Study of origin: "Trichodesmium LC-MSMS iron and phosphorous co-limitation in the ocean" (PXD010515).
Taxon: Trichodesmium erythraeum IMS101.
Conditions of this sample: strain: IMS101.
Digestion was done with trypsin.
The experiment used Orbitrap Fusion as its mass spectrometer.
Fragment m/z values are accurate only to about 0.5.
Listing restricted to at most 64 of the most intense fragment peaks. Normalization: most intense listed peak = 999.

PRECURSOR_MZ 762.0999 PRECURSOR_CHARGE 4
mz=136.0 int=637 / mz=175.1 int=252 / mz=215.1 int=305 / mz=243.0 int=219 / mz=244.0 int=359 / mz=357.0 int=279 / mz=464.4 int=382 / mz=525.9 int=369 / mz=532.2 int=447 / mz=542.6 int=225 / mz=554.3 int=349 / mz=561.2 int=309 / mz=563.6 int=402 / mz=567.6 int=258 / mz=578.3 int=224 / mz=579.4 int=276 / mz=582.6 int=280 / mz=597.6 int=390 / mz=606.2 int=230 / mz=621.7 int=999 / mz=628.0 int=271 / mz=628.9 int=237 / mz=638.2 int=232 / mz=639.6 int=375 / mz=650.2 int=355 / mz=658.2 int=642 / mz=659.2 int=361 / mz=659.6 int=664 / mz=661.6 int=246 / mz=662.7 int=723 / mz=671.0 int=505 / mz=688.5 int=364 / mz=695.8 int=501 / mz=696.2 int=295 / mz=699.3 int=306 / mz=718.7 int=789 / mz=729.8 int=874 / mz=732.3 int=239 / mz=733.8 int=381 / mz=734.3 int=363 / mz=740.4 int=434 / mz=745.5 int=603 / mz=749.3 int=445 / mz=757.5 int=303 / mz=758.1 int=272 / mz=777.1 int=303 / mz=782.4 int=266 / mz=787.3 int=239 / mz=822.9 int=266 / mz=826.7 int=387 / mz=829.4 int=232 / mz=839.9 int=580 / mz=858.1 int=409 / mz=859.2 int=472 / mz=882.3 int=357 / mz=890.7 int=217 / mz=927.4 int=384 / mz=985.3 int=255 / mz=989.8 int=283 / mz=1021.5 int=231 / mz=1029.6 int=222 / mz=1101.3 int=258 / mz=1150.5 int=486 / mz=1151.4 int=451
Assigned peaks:
175.1	y1
561.2	y4
658.2	y5
787.3	y6
1021.5	y8
1150.5	y9
243.0	b2
606.2	b5
215.1	a2
858.1	y7 or y13²⁺
757.5	prec-H2O⁴⁺
136.0	immonium Y
659.2	y5 iso1
Shortlist:
1. ELLYSAEGHATGTEC(+57.02)YIEYAEPEKER, probability 90%
Formula: C132H197N33O48S
Calculated mass: 3044.3709 Da
Precursor error: -0.1 ppm
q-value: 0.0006
Source protein: Dynamin N-terminal domain-containing protein (Tery_4018, Q10XI8)
Protein positions: 71-96
Protein's organism: Trichodesmium erythraeum